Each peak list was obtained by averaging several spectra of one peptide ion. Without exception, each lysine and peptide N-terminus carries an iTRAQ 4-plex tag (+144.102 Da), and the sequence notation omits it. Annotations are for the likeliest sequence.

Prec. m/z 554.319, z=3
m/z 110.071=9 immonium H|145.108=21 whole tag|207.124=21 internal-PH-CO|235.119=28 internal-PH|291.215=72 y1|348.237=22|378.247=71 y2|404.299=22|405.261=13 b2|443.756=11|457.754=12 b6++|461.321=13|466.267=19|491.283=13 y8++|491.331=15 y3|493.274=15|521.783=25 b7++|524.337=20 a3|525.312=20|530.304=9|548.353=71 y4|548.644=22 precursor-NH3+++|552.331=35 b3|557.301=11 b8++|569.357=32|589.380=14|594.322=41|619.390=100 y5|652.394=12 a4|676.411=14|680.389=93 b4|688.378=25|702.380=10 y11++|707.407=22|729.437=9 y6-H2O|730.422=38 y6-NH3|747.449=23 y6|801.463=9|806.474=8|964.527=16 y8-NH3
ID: LFFQPHQAGLSK
Estimated confidence: 0.99
PTMs: only the fixed ones
Calculated monoisotopic mass: 1659.9340 Da

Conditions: The biological source of the sample is Plasmodium falciparum. Precursors were fragmented using HCD.